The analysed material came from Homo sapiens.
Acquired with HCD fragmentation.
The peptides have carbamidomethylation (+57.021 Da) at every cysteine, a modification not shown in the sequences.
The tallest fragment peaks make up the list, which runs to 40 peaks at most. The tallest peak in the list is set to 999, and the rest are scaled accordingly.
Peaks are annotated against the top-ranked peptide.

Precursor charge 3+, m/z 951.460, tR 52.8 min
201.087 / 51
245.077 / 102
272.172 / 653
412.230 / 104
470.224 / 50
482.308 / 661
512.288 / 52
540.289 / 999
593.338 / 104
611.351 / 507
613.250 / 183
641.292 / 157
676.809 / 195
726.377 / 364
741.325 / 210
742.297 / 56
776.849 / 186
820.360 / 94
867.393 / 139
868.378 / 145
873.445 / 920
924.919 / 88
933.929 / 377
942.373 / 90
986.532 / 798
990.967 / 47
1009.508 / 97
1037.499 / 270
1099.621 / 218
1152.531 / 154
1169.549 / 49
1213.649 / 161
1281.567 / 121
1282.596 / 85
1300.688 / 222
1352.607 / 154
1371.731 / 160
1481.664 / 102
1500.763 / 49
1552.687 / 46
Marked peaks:
272.172: y2 +PR
482.308: y4 +PI
611.351: y5 +E
726.377: y6 +D
873.445: y7 +F
986.532: y8 +L
1099.621: y9 +L
1213.649: y10 +N
1300.688: y11 +S
1371.731: y12 +A
1500.763: y13 +E
412.230: b4
540.289: b5 +Q
867.393: b8 +PDD
1037.499: b10 +GI
1152.531: b11 +D
1281.567: b12 +E
641.292: b12 2+
1352.607: b13 +A
676.809: b13 2+
1481.664: b14 +E
741.325: b14 2+
1552.687: b15 +A
776.849: b15 2+
820.360: b16 2+ +S
933.929: b18 2+ +NL
593.338: y5-H2O
868.378: b17-H2O 2+
924.919: b18-H2O 2+
1282.596: b24-NH3 2+
1009.508: a10
201.087: int(EA)
245.077: int(DE)
613.250: int(PDDGID)
Best candidate: RSPAQPDDGIDEAEASNLLFDEPIPR
Chance of being right: 0.99
Alternative assignments: n/a
Chemical formula: C122H190N34O45
Cleavages seen: 17 of 25
Precursor neutral mass: 2851.358 Da